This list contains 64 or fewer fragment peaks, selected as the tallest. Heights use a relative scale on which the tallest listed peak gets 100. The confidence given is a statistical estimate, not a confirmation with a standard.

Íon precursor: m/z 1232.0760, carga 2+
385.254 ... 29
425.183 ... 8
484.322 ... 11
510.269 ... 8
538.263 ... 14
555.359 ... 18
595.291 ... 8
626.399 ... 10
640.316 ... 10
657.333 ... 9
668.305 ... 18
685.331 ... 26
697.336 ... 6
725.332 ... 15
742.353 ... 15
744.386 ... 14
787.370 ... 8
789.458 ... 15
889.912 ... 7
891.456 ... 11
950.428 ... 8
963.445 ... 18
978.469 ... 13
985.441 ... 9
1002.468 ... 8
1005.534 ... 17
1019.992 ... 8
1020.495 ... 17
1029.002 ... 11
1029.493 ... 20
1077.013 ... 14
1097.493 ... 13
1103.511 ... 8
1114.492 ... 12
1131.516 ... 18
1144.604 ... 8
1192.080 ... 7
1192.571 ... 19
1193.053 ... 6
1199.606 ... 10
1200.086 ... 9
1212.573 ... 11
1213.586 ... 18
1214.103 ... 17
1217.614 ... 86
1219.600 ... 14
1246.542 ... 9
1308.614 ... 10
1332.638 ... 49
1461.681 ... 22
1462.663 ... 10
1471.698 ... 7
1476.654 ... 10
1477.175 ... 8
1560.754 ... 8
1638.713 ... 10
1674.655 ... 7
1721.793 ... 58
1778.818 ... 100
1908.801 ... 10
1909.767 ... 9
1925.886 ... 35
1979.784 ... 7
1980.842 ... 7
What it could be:
* YFNIFGPYQ[Deamidated]DPDSEYAAVIPR - 0.99
Calculated mass: 2462.1430 Da
Precursor mass error: -2.3 ppm
Matched intensity: 69%
Assignments: y3 385.254 | y4 484.322 | y5 555.359 | y6 626.399 | y7 789.458 | y9 1005.534 | y11 1217.614 | y12 1332.638 | y13 1461.681 | y15 1721.793 | y16 1778.818 | y16^2 889.912 | y17 1925.886 | y17^2 963.445 | y18^2 1019.992 | y19^2 1077.013 | b3 425.183 | b4 538.263 | b5 685.331 | b6 742.353 | b8 1002.468 | b9 1131.516 | b10 1246.542 | b16 1908.801 | y11-H2O 1199.606 | b5-NH3 668.305 | b6-NH3 725.332 | b8-NH3 985.441 | b9-NH3 1114.492 | a4 510.269 | a5 657.333 | a9 1103.511 | y18^2 isotope 1020.495

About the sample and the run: Enzymatic digestion was performed using trypsin. Instrument: LTQ Orbitrap Velos, CID.